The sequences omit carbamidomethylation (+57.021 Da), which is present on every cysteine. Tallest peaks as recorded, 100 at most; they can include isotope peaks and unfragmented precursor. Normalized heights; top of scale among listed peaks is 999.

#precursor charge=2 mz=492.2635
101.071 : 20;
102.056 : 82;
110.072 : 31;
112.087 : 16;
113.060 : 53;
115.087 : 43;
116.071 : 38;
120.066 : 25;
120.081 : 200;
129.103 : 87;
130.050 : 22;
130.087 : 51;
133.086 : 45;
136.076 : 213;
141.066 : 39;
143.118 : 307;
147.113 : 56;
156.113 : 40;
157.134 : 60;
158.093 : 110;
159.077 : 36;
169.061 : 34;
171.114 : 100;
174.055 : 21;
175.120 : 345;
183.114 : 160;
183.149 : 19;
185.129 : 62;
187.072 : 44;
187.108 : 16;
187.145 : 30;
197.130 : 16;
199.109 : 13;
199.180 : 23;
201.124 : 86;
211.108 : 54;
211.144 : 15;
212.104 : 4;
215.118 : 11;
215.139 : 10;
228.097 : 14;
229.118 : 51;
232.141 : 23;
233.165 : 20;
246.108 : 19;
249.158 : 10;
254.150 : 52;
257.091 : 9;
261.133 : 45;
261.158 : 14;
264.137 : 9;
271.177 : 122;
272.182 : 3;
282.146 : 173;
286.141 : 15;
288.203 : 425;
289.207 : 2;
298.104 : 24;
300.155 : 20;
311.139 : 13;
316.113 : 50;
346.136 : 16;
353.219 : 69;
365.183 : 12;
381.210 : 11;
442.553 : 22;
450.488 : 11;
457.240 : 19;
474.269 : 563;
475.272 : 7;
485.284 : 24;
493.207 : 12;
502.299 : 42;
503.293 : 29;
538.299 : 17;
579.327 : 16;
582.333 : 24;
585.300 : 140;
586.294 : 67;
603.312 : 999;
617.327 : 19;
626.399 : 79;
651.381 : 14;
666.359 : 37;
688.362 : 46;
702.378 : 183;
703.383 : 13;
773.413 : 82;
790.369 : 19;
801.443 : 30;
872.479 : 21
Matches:
1. (-17.03)-QVAVEGELR, high, 99%
Modifications: cyclisation to pyroglutamate on the N-terminus | Calculated mass: 982.5084 Da | Explained intensity: 71% | Cleavages seen: 7 of 8
Ions assigned: 101.071 (immonium Q) | 102.056 (immonium E) | 112.087 (immonium R-NH3) | 143.118 (int VA-CO) | 158.093 (y1-NH3) | 159.077 (int EG-CO) | 169.061 (int EG-H2O) | 171.114 (int VA) | 175.120 (y1) | 183.114 (a2) | 187.072 (int EG) | 201.124 (int VE-CO) | 211.108 (b2) | 229.118 (int VE) | 254.150 (a3) | 264.137 (b3-H2O) | 271.177 (y2-NH3) | 272.182 (y2-NH3 13C) | 282.146 (b3) | 286.141 (int VEG) | 288.203 (y2) | 289.207 (y2 13C) | 298.104 (int EGE-H2O) | 300.155 (int AVE) | 316.113 (int EGE) | 353.219 (a4) | 381.210 (b4) | 457.240 (y4-NH3) | 474.269 (y4) | 475.272 (y4 13C) | 585.300 (y5-H2O) | 586.294 (y5-NH3) | 603.312 (y5) | 702.378 (y6) | 703.383 (y6 13C) | 773.413 (y7) | 872.479 (y8)

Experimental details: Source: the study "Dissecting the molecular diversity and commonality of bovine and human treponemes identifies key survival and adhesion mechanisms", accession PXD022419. Sample conditions: organism: Treponema sp. T19; material: cell pellet. enzyme=trypsin. MS used: Q Exactive.